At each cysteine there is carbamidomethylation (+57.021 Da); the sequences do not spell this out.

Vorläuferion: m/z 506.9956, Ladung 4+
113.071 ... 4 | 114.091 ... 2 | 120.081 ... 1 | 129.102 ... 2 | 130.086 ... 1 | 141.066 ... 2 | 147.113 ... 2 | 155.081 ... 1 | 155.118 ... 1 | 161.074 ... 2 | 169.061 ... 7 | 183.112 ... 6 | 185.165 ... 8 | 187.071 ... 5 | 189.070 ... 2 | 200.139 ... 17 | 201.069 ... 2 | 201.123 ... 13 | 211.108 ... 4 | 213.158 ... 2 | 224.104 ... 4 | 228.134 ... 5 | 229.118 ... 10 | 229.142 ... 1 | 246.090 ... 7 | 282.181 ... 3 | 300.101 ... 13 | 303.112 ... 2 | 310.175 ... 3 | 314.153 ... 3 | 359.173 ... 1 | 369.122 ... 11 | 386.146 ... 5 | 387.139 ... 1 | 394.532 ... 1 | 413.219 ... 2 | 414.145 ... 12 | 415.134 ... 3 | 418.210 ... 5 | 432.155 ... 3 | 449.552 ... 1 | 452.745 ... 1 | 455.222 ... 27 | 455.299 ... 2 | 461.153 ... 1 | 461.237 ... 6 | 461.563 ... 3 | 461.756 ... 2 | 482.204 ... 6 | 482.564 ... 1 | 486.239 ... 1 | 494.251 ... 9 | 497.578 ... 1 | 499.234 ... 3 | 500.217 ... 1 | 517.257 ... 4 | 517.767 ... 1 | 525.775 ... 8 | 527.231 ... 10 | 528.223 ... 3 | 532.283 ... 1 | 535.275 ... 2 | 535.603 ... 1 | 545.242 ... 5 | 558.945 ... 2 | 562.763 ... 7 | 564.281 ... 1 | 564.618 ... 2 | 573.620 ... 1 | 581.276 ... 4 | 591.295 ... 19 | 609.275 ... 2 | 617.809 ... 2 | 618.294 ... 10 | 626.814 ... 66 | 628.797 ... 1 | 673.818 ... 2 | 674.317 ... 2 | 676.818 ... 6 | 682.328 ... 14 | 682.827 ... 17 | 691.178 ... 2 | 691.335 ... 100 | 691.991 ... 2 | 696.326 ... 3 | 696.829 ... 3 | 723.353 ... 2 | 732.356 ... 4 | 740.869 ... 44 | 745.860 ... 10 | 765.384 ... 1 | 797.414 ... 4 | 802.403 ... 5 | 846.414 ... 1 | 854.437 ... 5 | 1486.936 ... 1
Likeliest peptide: EGMNIVEAMERFGSRNGK
Reliability: 99%
Elemental formula: C83H137N27O28S2; Precursor mass error: -1.7 ppm; Neutral mass: 2023.953 Da; Order taken from the database: E1-G2, E10-G17
Ion assignments:
120.081	F immonium
129.102	y1-H2O
130.086	y1-NH3
147.113	y1
161.074	int GM-CO
169.061	b2-H2O
185.165	int IV-CO
187.071	b2
189.070	int GM
200.139	int NI-CO
201.123	int VE-CO
211.108	int VE-H2O
213.158	int IV
228.134	int NI
229.118	int VE
246.090	int MN
300.101	b3-H2O
303.112	int GMN
359.173	int MNI
394.532	y10+++
414.145	b4-H2O
418.210	y11+++
432.155	b4
452.745	y8-NH3++
494.251	y13+++
517.257	y9-NH3++
525.775	y9++
527.231	b5-H2O
545.242	b5
591.295	y10++
617.809	y11-H2O++
626.814	y11++
682.328	y12-H2O++
682.827	y12-NH3++
691.335	y12++
732.356	y13-NH3++
740.869	y13++
797.414	y14++
854.437	y15++

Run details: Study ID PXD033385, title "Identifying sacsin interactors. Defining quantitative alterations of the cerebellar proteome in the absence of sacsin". Species listed for the study: Homo sapiens and Mus musculus. Experimental condition: strain: C57BL/6; material: cerebellum; genotype: wild type; extract: whole tissue lysate (8 M urea); method: Orbitrap Exploris 480. The sample was digested using trypsin. Fragmentation type: HCD.